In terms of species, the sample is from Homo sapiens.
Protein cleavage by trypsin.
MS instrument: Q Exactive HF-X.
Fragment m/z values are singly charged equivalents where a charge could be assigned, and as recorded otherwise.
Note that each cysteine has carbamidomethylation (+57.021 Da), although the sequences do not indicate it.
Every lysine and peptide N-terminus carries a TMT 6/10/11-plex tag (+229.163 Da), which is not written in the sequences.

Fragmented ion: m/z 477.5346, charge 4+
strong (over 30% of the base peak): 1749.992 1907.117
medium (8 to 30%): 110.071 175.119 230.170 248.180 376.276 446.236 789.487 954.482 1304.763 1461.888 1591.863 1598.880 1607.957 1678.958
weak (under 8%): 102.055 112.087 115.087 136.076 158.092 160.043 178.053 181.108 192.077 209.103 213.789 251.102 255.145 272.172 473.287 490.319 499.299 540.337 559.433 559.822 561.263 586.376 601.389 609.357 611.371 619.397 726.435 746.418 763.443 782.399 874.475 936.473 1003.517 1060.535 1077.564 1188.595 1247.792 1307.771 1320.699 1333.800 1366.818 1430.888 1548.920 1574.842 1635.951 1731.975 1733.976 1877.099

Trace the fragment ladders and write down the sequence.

Converting the precursor at m/z 477.5346 (4+) to neutral mass gives 1906.109 Da.

y series from the C-terminal end, starting value H2O + H+ (19.018):
y1 175.119: +156.101 = R
y2 272.172: +97.053 = P
y4 446.236: +174.064 = a gap consistent with S + S
y5 561.263: +115.027 = D
y 1320.699: +759.436 = a gap of unknown composition
MH+ exceeds the last y ion by 586.42, corresponding to K(+229.16) with the terminal +229.16

From a start of one proton (1.007), the b ions read from the N-terminal end:
b 789.487: +788.480 = a gap of unknown composition
b 1247.792: +458.305 = perhaps K(+229.16) + T (order unknown)
b 1461.888: +214.096 = perhaps D + V (order unknown)
b 1548.920: +87.032 = S
b 1635.951: +87.031 = S
Going from the last b ion to the whole peptide (MH+ minus water): 253.16 = perhaps P + R (order unknown)

b 789.487 plus y 1320.699 differs from the neutral mass plus two protons by 202.06 = perhaps A + M, or D + S (order unknown)
b 1247.792 plus y 561.263 differs from the neutral mass plus two protons by 99.07 = V

Partial sequence: K<202.06><458.305>VDSSPR.

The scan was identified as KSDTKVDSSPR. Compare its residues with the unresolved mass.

202.06 = SD (calculated 202.059)
458.305 = TK(tmt) (calculated 458.306)
The peptide's calculated mass is 1906.109 Da.

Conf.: almost certain, 99%
Assigned peaks: {"1907.117": "precursor", "1461.888": "b7", "446.236": "y4", "230.170": "whole tag", "789.487": "b3", "175.119": "y1", "1607.957": "a9", "255.145": "y2-NH3", "1635.951": "b9", "158.092": "y1-NH3", "559.822": "y8^2", "1548.920": "b8", "112.087": "imm(R-NH3)", "559.433": "a1", "1320.699": "y10", "1247.792": "b5", "272.172": "y2", "561.263": "y5"}